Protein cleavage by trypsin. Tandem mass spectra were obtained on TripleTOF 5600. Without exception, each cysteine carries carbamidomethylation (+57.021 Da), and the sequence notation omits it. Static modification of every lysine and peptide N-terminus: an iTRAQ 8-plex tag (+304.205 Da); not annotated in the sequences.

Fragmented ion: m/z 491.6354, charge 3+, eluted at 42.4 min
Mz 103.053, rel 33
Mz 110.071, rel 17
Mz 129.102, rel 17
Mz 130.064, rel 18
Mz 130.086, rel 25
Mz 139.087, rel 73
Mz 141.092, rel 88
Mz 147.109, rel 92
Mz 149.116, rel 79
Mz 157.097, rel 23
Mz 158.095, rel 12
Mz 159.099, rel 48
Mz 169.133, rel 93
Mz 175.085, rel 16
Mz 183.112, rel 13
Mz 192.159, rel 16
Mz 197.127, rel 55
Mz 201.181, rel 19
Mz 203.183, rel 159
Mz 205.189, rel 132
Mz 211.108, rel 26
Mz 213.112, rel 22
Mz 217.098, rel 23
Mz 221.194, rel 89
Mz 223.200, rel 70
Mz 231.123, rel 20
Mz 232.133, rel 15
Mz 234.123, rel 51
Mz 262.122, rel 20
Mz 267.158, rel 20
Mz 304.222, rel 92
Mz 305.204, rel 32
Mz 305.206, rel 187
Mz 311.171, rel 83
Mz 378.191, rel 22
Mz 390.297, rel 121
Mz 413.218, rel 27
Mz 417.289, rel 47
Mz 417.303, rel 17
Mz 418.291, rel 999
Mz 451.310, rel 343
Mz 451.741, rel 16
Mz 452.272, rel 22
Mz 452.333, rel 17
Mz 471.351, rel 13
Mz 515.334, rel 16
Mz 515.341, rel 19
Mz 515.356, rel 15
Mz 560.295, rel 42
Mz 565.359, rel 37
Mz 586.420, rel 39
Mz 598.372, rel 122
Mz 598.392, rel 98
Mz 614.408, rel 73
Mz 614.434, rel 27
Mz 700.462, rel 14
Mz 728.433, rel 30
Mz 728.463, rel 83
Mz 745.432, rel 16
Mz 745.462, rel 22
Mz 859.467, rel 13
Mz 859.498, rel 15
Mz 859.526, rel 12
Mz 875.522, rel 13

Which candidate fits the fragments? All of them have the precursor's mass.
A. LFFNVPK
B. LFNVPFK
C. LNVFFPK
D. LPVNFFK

D = LPVNFFK. Matched b and y ions by option: 3 for A, 5 for B, 2 for C and 9 for D.

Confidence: good
Peak annotations:
169.133 → internal PV-28
197.127 → internal PV
311.171 → internal PVN
390.297 → a1
418.291 → b1
451.310 → y1
515.356 → b2
586.420 → a3
598.392 → y2
614.408 → b3
700.462 → a4
728.433 → y3-17
728.463 → b4
745.462 → y3
859.498 → y4
875.522 → b5